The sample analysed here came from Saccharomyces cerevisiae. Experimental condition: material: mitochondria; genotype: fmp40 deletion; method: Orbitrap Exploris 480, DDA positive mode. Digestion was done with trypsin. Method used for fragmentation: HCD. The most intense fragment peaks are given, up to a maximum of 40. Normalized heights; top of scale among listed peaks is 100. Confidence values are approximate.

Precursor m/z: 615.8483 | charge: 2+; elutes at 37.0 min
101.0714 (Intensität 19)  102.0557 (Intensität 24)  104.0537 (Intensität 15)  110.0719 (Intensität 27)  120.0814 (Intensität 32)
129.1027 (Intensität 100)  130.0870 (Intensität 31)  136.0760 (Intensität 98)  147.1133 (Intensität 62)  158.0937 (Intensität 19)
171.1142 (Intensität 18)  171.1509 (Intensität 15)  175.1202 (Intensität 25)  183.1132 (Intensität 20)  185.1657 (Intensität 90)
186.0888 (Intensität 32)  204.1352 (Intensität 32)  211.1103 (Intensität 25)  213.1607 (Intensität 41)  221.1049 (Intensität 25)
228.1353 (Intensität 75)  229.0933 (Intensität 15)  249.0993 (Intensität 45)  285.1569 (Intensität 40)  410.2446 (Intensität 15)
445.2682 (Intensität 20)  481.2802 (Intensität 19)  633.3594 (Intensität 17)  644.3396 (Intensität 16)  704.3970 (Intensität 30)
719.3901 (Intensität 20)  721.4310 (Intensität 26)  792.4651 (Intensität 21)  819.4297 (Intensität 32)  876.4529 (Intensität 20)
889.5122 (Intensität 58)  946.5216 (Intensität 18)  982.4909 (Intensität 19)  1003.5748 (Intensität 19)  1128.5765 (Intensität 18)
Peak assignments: 147.1133 = y1 +K, 721.4310 = y6, 792.4651 = y7 +A, 889.5122 = y8 +P, 445.2682 = y8(2+), 1003.5748 = y9 +N, 228.1353 = b2 +LN, 129.1027 = y1-H2O, 130.0870 = y1-NH3, 704.3970 = y6-NH3, 211.1103 = b2-NH3, 410.2446 = PAIQ internal, 481.2802 = PAIQA internal, 644.3396 = PAIQAY internal, 101.0714 = imm(Q), 136.0760 = imm(Y)
Likeliest peptide: LNNPAIQAYVK
Conf.: secure, 99%
Not ruled out: nothing close
Modified residues: none; Chemical formula: C56H91N15O16; Calculated mass: 1229.6768 Da; Explained intensity: 49%; Protein: Required for respiratory growth protein 7, mitochondrial (RRG7, Q08774); Position in protein: 11-21; Termini: one end was not made by the enzyme